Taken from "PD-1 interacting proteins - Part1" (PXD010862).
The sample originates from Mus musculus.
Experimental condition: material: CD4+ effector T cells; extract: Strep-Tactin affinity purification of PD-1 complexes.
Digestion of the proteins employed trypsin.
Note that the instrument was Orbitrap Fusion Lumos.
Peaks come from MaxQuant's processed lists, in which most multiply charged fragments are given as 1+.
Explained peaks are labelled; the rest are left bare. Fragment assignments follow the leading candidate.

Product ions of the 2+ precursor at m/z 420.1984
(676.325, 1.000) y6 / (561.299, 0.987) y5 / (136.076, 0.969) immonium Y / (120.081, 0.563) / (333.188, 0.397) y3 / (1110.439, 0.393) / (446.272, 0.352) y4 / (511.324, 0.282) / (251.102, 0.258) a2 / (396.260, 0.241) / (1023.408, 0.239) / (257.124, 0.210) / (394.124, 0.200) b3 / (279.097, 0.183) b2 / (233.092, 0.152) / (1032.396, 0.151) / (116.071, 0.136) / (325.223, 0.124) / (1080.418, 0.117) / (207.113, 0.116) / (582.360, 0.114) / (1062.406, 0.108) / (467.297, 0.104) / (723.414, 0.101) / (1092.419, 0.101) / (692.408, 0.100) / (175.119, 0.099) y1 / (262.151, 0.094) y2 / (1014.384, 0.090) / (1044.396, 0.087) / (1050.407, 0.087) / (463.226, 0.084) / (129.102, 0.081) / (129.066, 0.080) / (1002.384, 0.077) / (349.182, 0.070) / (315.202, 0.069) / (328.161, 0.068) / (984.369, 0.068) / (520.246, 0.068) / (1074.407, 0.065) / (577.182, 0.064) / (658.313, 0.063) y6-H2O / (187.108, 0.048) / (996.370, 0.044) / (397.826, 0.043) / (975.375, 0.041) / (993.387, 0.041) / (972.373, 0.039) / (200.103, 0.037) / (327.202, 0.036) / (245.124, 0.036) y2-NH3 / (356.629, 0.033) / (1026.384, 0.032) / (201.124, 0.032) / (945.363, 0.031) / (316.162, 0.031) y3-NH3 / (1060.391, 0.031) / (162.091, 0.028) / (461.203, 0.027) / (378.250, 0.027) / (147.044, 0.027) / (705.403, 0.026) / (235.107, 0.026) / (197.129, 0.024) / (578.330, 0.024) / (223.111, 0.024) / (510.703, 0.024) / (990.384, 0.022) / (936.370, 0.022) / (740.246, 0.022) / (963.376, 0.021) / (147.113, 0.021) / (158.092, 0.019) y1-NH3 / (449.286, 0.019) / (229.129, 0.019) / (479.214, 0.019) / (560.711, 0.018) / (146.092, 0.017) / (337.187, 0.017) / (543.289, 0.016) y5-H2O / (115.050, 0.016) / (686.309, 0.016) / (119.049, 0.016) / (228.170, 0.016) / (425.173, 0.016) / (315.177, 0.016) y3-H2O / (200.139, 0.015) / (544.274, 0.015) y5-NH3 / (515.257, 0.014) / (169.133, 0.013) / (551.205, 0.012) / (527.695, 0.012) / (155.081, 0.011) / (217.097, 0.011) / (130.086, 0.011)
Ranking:
* YDDIASR [confident, 99%]
Modified residues: none
Matched intensity: 46%
Bonds covered: 6 of 6
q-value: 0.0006
Precursor neutral mass: 838.382 Da
Specificity: one end was not made by the enzyme